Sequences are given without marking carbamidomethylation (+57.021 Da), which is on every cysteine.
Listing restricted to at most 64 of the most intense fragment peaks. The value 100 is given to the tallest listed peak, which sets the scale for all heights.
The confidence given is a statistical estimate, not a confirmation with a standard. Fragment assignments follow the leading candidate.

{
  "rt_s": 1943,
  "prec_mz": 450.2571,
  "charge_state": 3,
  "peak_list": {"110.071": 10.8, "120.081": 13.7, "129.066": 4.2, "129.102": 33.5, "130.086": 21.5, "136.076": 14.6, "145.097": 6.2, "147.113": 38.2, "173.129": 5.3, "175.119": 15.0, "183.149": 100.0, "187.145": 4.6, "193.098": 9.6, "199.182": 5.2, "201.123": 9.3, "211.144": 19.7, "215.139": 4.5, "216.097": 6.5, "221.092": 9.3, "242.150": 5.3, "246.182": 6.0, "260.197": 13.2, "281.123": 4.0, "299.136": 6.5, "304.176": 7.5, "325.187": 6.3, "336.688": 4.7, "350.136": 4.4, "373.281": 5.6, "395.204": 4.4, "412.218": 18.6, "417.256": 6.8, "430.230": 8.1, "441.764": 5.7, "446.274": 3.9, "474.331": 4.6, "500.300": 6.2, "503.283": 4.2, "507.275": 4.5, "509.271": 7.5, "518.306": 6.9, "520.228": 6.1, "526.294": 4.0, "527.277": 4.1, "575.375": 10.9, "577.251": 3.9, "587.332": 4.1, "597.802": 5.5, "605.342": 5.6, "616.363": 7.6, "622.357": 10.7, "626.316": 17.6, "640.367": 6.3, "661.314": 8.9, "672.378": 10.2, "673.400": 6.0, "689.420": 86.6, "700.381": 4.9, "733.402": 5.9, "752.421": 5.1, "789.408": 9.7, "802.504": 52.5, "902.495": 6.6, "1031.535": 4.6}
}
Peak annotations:
| m/z | ion |
|---|---|
| 147.11 | y1+ |
| 246.18 | y2+ |
| 503.28 | y4+ |
| 616.36 | y5+ |
| 304.18 | b2+ |
| 417.26 | b3+ |
| 518.31 | b4+ |
| 605.34 | b5+ |
| 733.40 | b6+ |
| 129.10 | y1-H2O+ |
| 130.09 | y1-NH3+ |
| 500.30 | b4-H2O+ |
| 587.33 | b5-H2O+ |
| 120.08 | immonium F |
Plausible peptides:
1. RFLTSQLQEVK - firm
PTMs: none
Chemical formula: C60H101N17O18
Theoretical neutral mass: 1347.7510 Da
Error: -1.2 ppm
Cleavages seen: 8 of 10
Observed mass: 1347.749 Da
Order not fixed by the main ion series: R1-F2, Q8-E9

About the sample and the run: Species listed for the study: Homo sapiens and Mus musculus. Conditions of this sample: strain: C57BL/6; material: cerebellum; genotype: wild type; extract: whole tissue lysate (8 M urea); method: Orbitrap Exploris 480. enzyme=trypsin. Peptides were fragmented with HCD.